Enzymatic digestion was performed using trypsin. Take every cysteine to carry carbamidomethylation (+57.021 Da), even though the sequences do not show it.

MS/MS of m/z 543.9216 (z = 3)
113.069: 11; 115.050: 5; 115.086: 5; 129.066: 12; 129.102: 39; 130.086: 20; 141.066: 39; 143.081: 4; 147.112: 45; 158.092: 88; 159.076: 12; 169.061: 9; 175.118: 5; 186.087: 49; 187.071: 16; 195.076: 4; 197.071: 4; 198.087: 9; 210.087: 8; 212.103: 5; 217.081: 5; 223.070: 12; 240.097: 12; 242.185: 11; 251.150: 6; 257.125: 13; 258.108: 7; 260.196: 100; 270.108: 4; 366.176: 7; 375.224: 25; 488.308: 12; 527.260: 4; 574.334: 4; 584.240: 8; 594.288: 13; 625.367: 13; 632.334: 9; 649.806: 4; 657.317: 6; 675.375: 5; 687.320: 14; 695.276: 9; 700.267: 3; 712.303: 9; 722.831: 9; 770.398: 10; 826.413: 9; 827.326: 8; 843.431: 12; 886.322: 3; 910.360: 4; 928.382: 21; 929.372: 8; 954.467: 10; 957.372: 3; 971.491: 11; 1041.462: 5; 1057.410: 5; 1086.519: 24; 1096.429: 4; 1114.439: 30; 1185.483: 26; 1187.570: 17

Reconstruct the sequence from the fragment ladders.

The precursor ion (m/z 543.9216, charge 3+) has a neutral mass of 1628.743 Da.

From a start of water plus a proton (19.018), the y ions read from the C-terminal end:
y1 147.112: +128.094 = K
y2 260.196: +113.084 = L/I
y3 375.224: +115.028 = D
y4 488.308: +113.084 = L/I
y5 625.367: +137.059 = H
y(n) 843.431: +218.064 = possibly A + M(+15.99), or M + S (order not shown)
y(n) 971.491: +128.060 = Q
y(n) 1086.519: +115.028 = D
y(n) 1187.570: +101.051 = T
Gap from the last y ion to MH+: 442.18 = a stretch that the mass alone does not identify

b series | from N-terminus | start H+ (1.007):
b2 186.087: +185.080 = possibly A + N, or G + Q (order not shown)
b3 257.125: +71.038 = A

Across the two ladders, b 257.125 to the complement of y 1187.570: 186.06 = possibly W, or A + D, or E + G (order not shown)

These singly charged ions give only part of the sequence: <185.080>A<186.06>TDQ<218.064>HLDLK. Mass does not tell L from I, so L stands for either.

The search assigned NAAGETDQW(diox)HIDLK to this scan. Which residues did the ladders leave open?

185.080 = NA (calculated 185.080)
186.06 = GE (calculated 186.064)
218.064 = W(diox) (calculated 218.069)
Peptide mass: 1628.743 Da (calculated).

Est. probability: 90%
Ion assignments:
115.086 → AA-CO internal
129.066 → AG internal
129.102 → y1-H2O
130.086 → y1-NH3
143.081 → AA internal
147.112 → y1
158.092 → a2
159.076 → GE-CO internal
169.061 → b2-NH3
186.087 → b2
187.071 → GE internal
217.081 → TD internal
240.097 → b3-NH3
242.185 → y2-H2O
251.150 → HI internal
257.125 → b3
258.108 → AGE internal
260.196 → y2
366.176 → HID internal
375.224 → y3
488.308 → y4
594.288 → y9^2
625.367 → y5
649.806 → y10-H2O^2
687.320 → y11^2
722.831 → y12^2
826.413 → y6-NH3
843.431 → y6
954.467 → y7-NH3
971.491 → y7
1086.519 → y8
1187.570 → y9